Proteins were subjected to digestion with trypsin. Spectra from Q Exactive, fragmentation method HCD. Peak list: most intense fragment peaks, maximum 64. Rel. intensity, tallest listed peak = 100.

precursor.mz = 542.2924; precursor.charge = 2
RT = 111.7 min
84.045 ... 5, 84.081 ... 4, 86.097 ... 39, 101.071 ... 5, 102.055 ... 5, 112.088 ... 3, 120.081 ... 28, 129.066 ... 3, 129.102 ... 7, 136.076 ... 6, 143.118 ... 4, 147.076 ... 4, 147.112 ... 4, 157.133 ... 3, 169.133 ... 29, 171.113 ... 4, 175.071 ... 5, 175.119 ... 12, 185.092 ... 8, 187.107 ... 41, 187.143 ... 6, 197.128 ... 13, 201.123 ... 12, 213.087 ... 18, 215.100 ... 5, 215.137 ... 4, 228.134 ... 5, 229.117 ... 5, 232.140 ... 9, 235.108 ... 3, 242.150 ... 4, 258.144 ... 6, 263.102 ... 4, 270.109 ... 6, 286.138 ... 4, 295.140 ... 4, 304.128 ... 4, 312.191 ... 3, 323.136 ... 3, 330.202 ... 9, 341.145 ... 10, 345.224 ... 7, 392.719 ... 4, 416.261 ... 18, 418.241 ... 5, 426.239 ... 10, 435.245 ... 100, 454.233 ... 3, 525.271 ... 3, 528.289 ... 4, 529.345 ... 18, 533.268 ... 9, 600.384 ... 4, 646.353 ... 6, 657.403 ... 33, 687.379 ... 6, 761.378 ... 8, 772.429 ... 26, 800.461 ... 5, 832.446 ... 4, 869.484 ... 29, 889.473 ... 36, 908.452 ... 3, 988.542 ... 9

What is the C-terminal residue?
Arginine [R].

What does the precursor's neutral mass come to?
1082.570 Da = 2 × (m/z − 1.00728).

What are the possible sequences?
DVPDGALAIGR
Assignment confidence: 0.99

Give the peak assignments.
86.097 → imm L/I
101.071 → internal-GA-CO
112.088 → imm R-NH3
129.066 → internal-GA
143.118 → internal-IG-CO
169.133 → internal-VP-CO
171.113 → internal-IG
175.119 → y1
185.092 → internal-PD-CO
187.107 → a2
197.128 → internal-VP
213.087 → internal-PD
215.100 → b2
232.140 → y2
242.150 → internal-GAL
270.109 → internal-PDG
341.145 → internal-PDGA
345.224 → y3
416.261 → y4
426.239 → y9-H2O²⁺
435.245 → y9²⁺
529.345 → y5
600.384 → y6
657.403 → y7
772.429 → y8
869.484 → y9
Apparently also in the isolation window: SSFDLDSVGR (2+), giving b2 175.071, y4 418.241, y5 533.268, y6 646.353, y7 761.378, y8 908.452